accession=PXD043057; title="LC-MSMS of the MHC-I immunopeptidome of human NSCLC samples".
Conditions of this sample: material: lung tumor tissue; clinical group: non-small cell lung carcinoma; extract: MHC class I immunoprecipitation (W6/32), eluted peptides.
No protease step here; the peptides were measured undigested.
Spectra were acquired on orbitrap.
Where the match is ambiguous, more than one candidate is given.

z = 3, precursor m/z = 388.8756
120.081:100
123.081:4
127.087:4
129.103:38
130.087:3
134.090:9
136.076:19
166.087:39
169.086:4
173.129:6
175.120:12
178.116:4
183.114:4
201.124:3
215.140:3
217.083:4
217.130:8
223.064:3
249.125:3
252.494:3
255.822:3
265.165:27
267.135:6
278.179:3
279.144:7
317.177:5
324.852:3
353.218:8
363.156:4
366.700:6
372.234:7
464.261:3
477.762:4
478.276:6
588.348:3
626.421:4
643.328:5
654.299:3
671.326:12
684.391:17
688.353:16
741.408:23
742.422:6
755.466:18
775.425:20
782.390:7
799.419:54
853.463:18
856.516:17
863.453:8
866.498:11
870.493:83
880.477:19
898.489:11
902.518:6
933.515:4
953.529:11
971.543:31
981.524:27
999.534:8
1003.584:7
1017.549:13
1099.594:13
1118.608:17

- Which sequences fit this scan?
  DERRNKVTF
Confidence in the match: 99%
Alternatives: none in contention

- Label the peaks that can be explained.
  166.087 is y1, 267.135 is y2, 279.144 is b4^2, 671.326 is b5, 799.419 is b6, 898.489 is b7, 999.534 is b8, 249.125 is y2-H2O, 654.299 is b5-NH3, 782.390 is b6-NH3, 880.477 is b7-H2O, 981.524 is b8-H2O, 217.083 is a2, 643.328 is a5, 870.493 is a7, 971.543 is a8, 120.081 is imm. F

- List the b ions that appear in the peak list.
  b4, b5, b6, b7 and b8.

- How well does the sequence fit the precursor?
  Theory gives m/z 388.8755; the error is then +0.2 ppm.

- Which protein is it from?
  Bromodomain-containing protein 9 (BRD9, Q9H8M2), residues 374 to 382.